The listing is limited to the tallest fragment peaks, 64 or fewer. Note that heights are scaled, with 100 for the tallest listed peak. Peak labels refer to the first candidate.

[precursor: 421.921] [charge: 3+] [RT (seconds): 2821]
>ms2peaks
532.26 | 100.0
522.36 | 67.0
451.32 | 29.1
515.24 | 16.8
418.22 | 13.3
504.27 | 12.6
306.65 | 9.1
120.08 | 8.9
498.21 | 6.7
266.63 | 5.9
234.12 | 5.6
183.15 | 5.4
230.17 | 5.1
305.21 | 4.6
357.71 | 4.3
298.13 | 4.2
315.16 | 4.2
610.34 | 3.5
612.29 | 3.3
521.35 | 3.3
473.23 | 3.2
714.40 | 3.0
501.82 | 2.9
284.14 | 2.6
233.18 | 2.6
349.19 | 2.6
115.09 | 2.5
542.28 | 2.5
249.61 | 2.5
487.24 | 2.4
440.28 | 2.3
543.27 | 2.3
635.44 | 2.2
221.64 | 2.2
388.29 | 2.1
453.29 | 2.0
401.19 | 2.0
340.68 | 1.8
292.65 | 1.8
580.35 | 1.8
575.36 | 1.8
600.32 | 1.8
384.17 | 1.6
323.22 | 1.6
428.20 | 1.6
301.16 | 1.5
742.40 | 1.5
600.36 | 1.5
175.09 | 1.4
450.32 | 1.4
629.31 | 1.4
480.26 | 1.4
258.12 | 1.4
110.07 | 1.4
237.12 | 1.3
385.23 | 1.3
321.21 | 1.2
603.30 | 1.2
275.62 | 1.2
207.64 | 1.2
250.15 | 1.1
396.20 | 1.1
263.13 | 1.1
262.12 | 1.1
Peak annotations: 451.32 [y1] | 522.36 [y2] | 635.44 [y3] | 501.82 [y6++] | 575.36 [y7++] | 262.12 [b2] | 418.22 [b3] | 532.26 [b4] | 266.63 [b4++] | 629.31 [b5] | 315.16 [b5++] | 742.40 [b6] | 401.19 [b3-NH3] | 515.24 [b4-NH3] | 258.12 [b4-NH3++] | 612.29 [b5-NH3] | 306.65 [b5-NH3++] | 234.12 [a2] | 504.27 [a4] | 714.40 [a6] | 120.08 [imm F] | 305.21 [tag ion]
Candidates:
1. NFRNPLAK[TMTpro], probability 99%
Elemental formula: C51[13C]7H95N15[15N]2O14; Calculated monoisotopic mass: 1262.7420 Da; Backbone bonds with an ion: 7 of 7; Source protein: Alpha-enolase (ENO1, P06733); Protein's organism: Homo sapiens; Precursor neutral mass: 1262.741 Da; Order taken from the database: none

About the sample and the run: Source organism: Homo sapiens. Enzymatic digestion was performed using trypsin. The instrument in this experiment was Orbitrap Exploris 480; ions were fragmented by HCD.